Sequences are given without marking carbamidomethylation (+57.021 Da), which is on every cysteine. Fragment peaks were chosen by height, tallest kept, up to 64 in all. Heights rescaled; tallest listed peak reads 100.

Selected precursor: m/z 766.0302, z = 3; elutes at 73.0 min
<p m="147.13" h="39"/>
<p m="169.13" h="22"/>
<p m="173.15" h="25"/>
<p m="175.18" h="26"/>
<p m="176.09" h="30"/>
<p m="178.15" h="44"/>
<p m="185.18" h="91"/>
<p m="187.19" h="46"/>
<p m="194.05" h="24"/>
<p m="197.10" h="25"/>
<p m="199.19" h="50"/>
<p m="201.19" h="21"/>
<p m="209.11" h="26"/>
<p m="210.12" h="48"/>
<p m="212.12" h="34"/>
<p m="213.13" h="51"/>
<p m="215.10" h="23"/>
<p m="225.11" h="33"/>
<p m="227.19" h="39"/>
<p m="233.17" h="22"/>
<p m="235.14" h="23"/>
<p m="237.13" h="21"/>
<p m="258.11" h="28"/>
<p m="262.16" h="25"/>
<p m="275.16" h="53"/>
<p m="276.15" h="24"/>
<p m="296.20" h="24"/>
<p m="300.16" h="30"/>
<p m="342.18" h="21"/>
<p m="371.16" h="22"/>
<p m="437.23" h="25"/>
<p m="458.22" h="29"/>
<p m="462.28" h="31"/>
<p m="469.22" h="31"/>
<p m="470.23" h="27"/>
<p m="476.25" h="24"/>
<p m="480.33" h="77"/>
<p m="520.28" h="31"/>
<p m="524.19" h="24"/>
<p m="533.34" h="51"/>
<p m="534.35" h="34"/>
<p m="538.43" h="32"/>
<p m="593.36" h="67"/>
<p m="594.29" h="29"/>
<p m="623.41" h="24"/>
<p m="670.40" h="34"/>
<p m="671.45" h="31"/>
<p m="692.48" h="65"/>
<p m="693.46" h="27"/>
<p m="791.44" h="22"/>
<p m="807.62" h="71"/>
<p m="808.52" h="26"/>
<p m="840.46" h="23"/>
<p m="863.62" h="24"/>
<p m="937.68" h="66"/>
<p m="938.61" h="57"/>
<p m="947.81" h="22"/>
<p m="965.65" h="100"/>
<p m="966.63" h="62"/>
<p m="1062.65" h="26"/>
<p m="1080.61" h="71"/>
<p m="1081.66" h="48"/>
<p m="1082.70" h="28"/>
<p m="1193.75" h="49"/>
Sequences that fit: no reliable match
Observed mass: 2295.069 Da

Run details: Cleavage enzyme: trypsin. The peptide ions were fragmented by HCD. Fragment masses are of low resolution, good to about 0.5 m/z.